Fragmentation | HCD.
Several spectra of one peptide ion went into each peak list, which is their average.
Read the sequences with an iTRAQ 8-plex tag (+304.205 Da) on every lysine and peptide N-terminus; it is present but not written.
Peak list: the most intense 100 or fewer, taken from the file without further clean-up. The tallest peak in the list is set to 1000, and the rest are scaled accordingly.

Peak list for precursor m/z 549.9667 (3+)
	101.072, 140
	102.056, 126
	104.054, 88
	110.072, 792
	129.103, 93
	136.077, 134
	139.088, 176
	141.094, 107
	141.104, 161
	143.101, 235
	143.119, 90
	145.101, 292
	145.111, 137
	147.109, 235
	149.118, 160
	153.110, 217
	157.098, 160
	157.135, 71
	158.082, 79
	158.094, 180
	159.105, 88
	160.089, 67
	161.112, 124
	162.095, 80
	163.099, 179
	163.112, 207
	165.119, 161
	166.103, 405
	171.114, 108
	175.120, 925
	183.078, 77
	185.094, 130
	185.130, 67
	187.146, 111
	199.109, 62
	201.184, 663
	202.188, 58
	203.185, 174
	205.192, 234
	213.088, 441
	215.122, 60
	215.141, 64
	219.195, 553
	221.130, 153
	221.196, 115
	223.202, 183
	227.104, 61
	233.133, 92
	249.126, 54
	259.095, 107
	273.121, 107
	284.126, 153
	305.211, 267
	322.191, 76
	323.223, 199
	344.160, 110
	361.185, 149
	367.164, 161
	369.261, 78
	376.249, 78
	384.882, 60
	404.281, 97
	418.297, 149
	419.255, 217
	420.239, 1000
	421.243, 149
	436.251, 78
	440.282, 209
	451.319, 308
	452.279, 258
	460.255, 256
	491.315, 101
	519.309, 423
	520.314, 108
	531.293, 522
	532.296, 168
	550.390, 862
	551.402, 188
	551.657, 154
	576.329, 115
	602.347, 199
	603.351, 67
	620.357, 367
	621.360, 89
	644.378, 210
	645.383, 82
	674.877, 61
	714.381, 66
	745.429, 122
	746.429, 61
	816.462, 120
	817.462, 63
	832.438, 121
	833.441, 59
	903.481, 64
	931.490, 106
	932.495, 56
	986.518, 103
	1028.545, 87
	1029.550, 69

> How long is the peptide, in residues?
13 residues long.

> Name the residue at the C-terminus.
Arginine (R)

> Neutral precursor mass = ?
1646.878 Da; that is (m/z − 1.00728) times 3.

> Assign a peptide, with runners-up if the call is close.
DVTPDATLAVADR - almost certain

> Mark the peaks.
175.120 y(1) +R, 361.185 y(3) +AD, 460.255 y(4) +V, 531.293 y(5) +A, 644.378 y(6) +L, 745.429 y(7) +T, 816.462 y(8) +A, 931.490 y(9) +D, 1028.545 y(10) +P, 420.239 b(1) +D, 519.309 b(2) +V, 620.357 b(3) +T, 832.438 b(5) +PD, 903.481 b(6) +A, 158.094 y(1)-NH3, 273.121 y(2)-NH3, 344.160 y(3)-NH3, 602.347 b(3)-H2O, 986.518 b(7)-H2O, 491.315 a(2), 284.126 internal-PDA, 305.211 tag ion, 421.243 b(1) 13C, 520.314 b(2) 13C, 532.296 y(5) 13C, 603.351 b(3)-H2O 13C, 621.360 b(3) 13C, 645.383 y(6) 13C, 746.429 y(7) 13C, 817.462 y(8) 13C, 833.441 b(5) 13C, 932.495 y(9) 13C, 1029.550 y(10) 13C